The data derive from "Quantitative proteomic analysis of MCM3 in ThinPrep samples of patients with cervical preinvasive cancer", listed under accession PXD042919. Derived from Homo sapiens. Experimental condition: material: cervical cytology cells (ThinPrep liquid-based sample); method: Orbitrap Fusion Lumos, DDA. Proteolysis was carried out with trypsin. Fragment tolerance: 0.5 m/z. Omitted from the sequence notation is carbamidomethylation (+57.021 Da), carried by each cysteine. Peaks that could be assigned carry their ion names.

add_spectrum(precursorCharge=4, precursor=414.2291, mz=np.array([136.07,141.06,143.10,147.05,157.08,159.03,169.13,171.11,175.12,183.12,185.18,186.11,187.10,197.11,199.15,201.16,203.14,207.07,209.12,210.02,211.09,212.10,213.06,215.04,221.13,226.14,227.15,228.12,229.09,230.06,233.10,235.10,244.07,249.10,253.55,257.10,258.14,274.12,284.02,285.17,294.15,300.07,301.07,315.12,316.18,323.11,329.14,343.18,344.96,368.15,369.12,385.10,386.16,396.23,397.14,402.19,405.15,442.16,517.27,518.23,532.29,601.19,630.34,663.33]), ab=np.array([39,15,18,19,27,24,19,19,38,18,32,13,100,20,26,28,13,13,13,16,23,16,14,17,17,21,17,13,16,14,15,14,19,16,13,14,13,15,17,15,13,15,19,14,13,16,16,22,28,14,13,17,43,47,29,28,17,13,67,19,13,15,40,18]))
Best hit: none found
Precursor neutral mass: 1652.887 Da